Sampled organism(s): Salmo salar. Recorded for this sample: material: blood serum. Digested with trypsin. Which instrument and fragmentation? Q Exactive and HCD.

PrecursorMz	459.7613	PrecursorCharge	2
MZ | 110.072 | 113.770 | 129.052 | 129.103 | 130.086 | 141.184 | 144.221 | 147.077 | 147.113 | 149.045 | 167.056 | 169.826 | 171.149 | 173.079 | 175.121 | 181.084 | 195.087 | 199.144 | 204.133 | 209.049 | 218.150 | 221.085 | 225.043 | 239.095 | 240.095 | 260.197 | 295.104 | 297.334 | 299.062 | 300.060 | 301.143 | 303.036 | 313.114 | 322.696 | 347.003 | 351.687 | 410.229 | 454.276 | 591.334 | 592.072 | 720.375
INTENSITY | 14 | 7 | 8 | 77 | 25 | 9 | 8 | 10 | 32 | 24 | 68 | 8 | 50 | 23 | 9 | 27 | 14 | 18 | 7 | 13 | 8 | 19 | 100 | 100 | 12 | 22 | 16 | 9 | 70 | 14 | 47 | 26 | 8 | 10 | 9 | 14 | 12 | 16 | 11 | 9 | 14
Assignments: 147.113 [y1+] | 260.197 [y2+] | 454.276 [y4+] | 591.334 [y5+] | 720.375 [y6+] | 410.229 [y7++] | 199.144 [b2+] | 129.103 [y1-H2O+] | 130.086 [y1-NH3+] | 351.687 [y6-H2O++] | 171.149 [a2+] | 110.072 [Imm-H]
First choice: VVEHGHIK - 99%
PTMs: none
Molecular formula: C41H67N13O11
Bonds covered: 6 of 7
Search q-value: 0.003
From protein: Transcobalamin-2 (TCO2, C0H8M3)
Protein positions: 177-184
Taxon: Salmo salar
Order not fixed by the main ion series: G5-H6